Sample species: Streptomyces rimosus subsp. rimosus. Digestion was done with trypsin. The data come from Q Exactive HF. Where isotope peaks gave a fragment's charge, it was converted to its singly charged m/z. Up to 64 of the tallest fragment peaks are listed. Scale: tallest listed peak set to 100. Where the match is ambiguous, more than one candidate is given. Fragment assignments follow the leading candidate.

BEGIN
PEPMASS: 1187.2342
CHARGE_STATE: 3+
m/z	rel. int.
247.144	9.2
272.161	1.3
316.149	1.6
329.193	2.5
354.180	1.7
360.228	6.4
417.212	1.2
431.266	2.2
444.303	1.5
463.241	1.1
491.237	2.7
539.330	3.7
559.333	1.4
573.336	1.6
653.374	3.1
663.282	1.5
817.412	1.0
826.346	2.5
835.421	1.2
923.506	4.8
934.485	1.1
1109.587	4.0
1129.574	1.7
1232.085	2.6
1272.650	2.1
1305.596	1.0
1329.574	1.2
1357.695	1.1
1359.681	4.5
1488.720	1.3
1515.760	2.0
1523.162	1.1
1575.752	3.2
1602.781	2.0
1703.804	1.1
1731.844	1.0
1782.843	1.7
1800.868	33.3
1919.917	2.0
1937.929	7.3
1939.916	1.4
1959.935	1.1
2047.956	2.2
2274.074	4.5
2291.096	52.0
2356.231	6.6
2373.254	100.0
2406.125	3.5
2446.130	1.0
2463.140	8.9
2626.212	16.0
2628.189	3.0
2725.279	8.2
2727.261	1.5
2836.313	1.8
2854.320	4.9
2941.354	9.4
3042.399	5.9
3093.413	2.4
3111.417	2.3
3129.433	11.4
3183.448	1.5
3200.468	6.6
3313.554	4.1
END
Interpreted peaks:
| m/z | ion |
|---|---|
| 329.193 | y(3) |
| 539.330 | y(5) |
| 653.374 | y(6) |
| 923.506 | y(9) |
| 1109.587 | y(10) |
| 1272.650 | y(11) |
| 1359.681 | y(12) |
| 1488.720 | y(13) |
| 1575.752 | y(14) |
| 1703.804 | y(15) |
| 1800.868 | y(16) |
| 1937.929 | y(17) |
| 2291.096 | y(20) |
| 2406.125 | y(21) |
| 2463.140 | y(22) |
| 1232.085 | y(22)^2 |
| 2626.212 | y(23) |
| 2725.279 | y(24) |
| 2854.320 | y(25) |
| 2941.354 | y(26) |
| 3042.399 | y(27) |
| 3129.433 | y(28) |
| 3200.468 | y(29) |
| 3313.554 | y(30) |
| 247.144 | b(2) |
| 360.228 | b(3) |
| 431.266 | b(4) |
| 835.421 | b(8) |
| 934.485 | b(9) |
| 1782.843 | y(16)-H2O |
| 1919.917 | y(17)-H2O |
| 2274.074 | y(20)-NH3 |
| 2446.130 | y(22)-NH3 |
| 2836.313 | y(25)-H2O |
| 3111.417 | y(28)-H2O |
| 3183.448 | y(29)-NH3 |
| 817.412 | b(8)-H2O |
| 272.161 | internal LAS |
| 316.149 | internal SEV |
| 354.180 | internal PQQ |
| 491.237 | internal PQQH |
Best hit: FVLASTSEVYGDPQQHPQSESYWGNVNPIGPR
Assignment confidence: very high
Matched intensity: 64%
Backbone bonds with an ion: 23 of 31
Protein match: dTDP-glucose 4,6-dehydratase (strE2, A0ABY3YWX4)
Position in protein: 120-151
Taxon: Streptomyces rimosus
Neutral mass: 3558.681 Da